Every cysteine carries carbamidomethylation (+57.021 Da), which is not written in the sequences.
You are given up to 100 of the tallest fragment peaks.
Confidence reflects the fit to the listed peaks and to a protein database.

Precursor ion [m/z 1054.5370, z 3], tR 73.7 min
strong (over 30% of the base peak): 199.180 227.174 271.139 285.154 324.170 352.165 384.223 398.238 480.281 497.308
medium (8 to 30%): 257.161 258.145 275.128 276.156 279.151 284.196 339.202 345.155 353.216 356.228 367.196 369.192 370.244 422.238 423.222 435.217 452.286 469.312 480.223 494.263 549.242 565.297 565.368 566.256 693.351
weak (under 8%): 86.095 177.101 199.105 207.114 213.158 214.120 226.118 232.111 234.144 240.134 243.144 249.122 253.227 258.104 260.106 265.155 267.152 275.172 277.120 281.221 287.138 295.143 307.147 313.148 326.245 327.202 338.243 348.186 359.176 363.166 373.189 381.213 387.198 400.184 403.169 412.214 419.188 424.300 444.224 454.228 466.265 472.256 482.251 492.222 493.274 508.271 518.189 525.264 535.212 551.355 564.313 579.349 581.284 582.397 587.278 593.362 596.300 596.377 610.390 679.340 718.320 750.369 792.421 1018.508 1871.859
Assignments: 86.095: immonium L/I, 199.180: a2, 227.174: b2, 257.161: y2-H2O, 258.145: y2-NH3, 271.139: GNV internal, 275.172: y2, 284.196: b3, 285.154: LGN internal, 327.202: NVL internal, 359.176: VCV internal, 370.244: a4, 373.189: LVC internal, 381.213: b4-NH3, 384.223: LGNV internal, 398.238: b4, 419.188: Q(deam)AAF internal, 422.238: y3, 444.224: CVLA internal, 469.312: a5, 472.256: VLVC internal, 480.281: b5-NH3, 493.274: y4, 497.308: b5, 564.313: y5, 582.397: a6, 593.362: b6-NH3, 610.390: b6, 693.351: y6, 792.421: y7, 1018.508: y9
Best candidate: LLGNVLVCVLAHHFGHDFNPQ(deam)VQ(deam)AAFQK, leaning, 75% / LLGNVLVCVLAHHFGHDFNPQ(deam)VQAAFQ(deam)K, doubtful, 10%
These differ only in where the modification sits.
Neutral mass: 3160.589 Da

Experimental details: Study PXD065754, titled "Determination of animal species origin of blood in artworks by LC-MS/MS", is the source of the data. Conditions of this sample: extract: tryptic peptide digest. Digestion enzyme: trypsin. Spectra from timsTOF HT.